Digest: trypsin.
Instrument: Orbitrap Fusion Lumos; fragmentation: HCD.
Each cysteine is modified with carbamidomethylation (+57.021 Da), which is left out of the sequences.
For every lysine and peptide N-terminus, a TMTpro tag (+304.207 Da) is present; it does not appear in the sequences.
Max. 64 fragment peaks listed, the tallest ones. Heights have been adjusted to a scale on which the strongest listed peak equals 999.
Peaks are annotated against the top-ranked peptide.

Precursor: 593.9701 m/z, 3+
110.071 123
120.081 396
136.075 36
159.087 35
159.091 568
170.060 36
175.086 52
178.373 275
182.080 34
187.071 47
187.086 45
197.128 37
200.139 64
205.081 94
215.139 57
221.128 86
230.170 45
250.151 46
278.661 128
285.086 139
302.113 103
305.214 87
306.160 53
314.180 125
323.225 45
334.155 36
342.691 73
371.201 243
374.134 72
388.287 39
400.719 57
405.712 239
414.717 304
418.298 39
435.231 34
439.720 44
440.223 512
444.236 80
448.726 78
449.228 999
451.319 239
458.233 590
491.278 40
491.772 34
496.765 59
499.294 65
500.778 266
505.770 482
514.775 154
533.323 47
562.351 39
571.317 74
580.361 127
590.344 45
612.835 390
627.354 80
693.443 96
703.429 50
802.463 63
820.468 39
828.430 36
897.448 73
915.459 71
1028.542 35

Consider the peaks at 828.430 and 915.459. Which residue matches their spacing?
Between the peaks lies a gap of 87.029, matching serine (S), for which the residue mass is 87.032.

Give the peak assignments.
y2 at 205.081; b2 at 499.294; b2++ at 250.151; b3++ at 278.661; b4 at 627.354; b4++ at 314.180; b5++ at 342.691; b6++ at 371.201; b7 at 828.430; b7++ at 414.717; b8 at 915.459; b8++ at 458.233; b9 at 1028.542; b9++ at 514.775; b10++ at 571.317; y2-H2O at 187.071; b7-H2O++ at 405.712; b8-H2O at 897.448; b8-H2O++ at 449.228; b9-H2O++ at 505.770; b11-H2O++ at 612.835; int(LT-H2O) at 197.128; int(LT) at 215.139; int(WD) at 302.113; int(FW-CO) at 306.160; int(FW) at 334.155; imm. H at 110.071; imm. F at 120.081; imm. W at 159.091; tag ion at 305.214

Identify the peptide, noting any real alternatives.
GHGAGGSSILTFWDA [firm, 99%]

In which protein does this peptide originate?
Pancreatic alpha-amylase 2a5 (Amy2a5, P00688), residues 316 to 330 (shared; other genes: 3).

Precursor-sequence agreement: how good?
Referenced to the computed m/z of 593.9710, the error is -1.6 ppm.